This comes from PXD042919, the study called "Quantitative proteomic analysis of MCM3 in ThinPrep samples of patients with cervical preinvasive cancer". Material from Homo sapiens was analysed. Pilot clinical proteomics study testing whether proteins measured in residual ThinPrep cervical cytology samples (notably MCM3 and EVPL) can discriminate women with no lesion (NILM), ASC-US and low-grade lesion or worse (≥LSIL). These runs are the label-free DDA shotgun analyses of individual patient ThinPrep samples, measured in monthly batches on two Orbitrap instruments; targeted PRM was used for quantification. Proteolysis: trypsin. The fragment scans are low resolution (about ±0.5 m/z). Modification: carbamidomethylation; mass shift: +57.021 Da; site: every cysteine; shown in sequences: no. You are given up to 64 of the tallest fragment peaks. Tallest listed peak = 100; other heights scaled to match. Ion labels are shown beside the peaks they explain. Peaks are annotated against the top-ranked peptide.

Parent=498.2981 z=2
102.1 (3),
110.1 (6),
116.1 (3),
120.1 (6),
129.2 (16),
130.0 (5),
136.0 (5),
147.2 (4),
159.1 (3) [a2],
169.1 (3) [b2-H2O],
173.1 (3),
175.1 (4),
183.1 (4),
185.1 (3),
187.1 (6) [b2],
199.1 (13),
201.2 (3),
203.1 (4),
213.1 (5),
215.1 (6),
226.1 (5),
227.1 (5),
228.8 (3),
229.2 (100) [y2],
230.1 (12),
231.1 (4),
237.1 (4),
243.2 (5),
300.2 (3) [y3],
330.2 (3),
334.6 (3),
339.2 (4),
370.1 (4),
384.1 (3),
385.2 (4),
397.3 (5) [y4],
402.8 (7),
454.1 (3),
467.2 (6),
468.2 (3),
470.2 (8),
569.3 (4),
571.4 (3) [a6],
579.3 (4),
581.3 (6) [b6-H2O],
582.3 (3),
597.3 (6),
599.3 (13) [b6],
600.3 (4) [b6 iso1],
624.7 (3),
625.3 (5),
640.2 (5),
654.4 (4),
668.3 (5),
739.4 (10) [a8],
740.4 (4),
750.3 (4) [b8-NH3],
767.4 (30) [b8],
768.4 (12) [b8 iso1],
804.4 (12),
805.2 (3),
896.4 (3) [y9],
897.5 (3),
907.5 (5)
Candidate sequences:
#1 VSNKGLPAPI (0.99)
Chemical formula: C45H78N12O13
Calculated mass: 994.5811 Da
Precursor error: +0.5 ppm
Matched intensity: 45%
Bond coverage: 5 of 9
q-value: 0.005
Order not fixed by the main ion series: N3-L6, P9-I10